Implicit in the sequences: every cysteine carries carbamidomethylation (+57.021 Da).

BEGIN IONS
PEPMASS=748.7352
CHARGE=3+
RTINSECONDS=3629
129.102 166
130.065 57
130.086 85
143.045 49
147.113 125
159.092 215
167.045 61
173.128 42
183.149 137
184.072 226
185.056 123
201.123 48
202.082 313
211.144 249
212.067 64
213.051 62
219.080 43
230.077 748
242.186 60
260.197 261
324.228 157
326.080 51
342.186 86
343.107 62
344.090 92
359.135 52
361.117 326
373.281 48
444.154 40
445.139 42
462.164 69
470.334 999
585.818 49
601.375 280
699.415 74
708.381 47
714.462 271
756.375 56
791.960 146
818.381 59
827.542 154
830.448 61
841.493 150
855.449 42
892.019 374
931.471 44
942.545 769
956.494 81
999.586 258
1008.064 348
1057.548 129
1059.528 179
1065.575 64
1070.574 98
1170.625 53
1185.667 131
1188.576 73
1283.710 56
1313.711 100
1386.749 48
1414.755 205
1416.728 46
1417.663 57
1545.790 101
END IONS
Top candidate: NDMTTVRLQWGDILMPLLK (99%)
Modified residues: none
Chemical formula: C100H166N26O28S2
Calculated mass: 2243.1806 Da
Precursor mass error: +1.4 ppm
Matched intensity: 80%
Bonds covered: 17 of 18
Observed mass: 2243.184 Da
Ions assigned: [(147.11, "y1"), (260.20, "y2"), (373.28, "y3"), (470.33, "y4"), (601.38, "y5"), (714.46, "y6"), (827.54, "y7"), (999.59, "y9"), (1185.67, "y10"), (791.96, "y13²⁺"), (841.49, "y14²⁺"), (892.02, "y15²⁺"), (942.55, "y16²⁺"), (1008.06, "y17²⁺"), (1065.58, "y18²⁺"), (230.08, "b2"), (361.12, "b3"), (462.16, "b4"), (818.38, "b7"), (931.47, "b8"), (1059.53, "b9"), (1417.66, "b12"), (129.10, "y1-H2O"), (130.09, "y1-NH3"), (242.19, "y2-H2O"), (212.07, "b2-H2O"), (213.05, "b2-NH3"), (343.11, "b3-H2O"), (344.09, "b3-NH3"), (444.15, "b4-H2O"), (445.14, "b4-NH3"), (202.08, "a2"), (173.13, "int TV-CO"), (183.15, "int PL-CO"), (201.12, "int TV"), (211.14, "int PL"), (324.23, "int PLL"), (342.19, "int LMP"), (359.14, "int WGD"), (159.09, "immonium W")]

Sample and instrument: The sample analysed here came from Homo sapiens. Proteins were cut into peptides with trypsin. Dissociation method: HCD.